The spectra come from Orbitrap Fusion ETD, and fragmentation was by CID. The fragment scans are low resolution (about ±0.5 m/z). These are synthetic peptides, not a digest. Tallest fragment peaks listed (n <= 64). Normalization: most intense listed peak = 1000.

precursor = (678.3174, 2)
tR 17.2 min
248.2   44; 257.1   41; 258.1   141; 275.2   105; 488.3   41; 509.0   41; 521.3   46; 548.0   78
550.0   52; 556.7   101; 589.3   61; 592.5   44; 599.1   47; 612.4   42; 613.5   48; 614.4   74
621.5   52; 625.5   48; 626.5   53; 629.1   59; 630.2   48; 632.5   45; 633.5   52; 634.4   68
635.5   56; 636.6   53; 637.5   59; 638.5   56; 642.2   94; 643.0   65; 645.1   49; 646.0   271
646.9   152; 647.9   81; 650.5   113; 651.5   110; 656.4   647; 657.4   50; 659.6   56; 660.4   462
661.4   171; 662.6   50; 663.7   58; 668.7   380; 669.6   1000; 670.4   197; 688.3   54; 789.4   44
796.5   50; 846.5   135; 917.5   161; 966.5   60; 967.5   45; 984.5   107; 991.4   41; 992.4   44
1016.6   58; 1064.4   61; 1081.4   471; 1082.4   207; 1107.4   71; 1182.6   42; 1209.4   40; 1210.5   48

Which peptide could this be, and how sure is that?
1) NEQSTKFMDQK	high

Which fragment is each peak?
prec-H2O(2+) = 669.6; b9 = 1081.4; b9+i = 1082.4; y2-NH3 = 258.1; y8 = 984.5; y2 = 275.2; y9(2+) = 556.7; b9-NH3 = 1064.4; b6 = 688.3; y10(2+) = 621.5; y6 = 796.5; y4 = 521.3; y2-H2O = 257.1; b10 = 1209.4

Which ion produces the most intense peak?
The ion at m/z 669.6 is prec-H2O(2+), corresponding to the whole peptide after loss of water.

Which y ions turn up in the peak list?
y2, y4, y6, y8, y9 and y10.

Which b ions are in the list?
b6, b9 and b10.